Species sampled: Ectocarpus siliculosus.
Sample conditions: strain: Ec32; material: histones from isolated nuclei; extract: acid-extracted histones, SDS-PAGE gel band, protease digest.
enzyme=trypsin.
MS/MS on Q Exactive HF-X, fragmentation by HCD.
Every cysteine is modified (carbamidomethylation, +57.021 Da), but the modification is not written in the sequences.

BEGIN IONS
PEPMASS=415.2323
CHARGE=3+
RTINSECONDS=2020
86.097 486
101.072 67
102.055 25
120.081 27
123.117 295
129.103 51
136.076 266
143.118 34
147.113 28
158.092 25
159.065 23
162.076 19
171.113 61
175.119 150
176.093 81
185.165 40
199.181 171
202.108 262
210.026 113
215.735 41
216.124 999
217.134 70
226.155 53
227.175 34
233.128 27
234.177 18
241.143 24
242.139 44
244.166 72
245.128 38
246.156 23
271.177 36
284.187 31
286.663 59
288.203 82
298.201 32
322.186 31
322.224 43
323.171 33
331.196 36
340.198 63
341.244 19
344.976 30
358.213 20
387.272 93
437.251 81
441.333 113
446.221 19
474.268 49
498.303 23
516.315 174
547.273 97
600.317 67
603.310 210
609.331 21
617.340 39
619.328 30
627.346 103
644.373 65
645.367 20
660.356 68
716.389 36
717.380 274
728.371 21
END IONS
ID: KPNPYQEVLR
Conf.: 0.99
Chemical formula: C56H90N16O16; Theoretical neutral mass: 1242.6721 Da; Matched intensity: 34%; Bond coverage: 8 of 9; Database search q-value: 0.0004; Organism: Ectocarpus siliculosus; Precursor neutral mass: 1242.675 Da; Order not shown by the fragments: K1-P2
Marked peaks: 86.10 is imm. L/I | 101.07 is imm. Q | 102.06 is imm. E | 136.08 is imm. Y | 158.09 is y1-NH3 | 175.12 is y1 | 226.16 is b2 | 271.18 is y2-NH3 | 288.20 is y2 | 322.19 is b3-H2O | 323.17 is b3-NH3 | 340.20 is b3 | 387.27 is y3 | 437.25 is b4 | 498.30 is y4-H2O | 516.32 is y4 | 600.32 is b5 | 627.35 is y5-NH3 | 644.37 is y5 | 728.37 is b6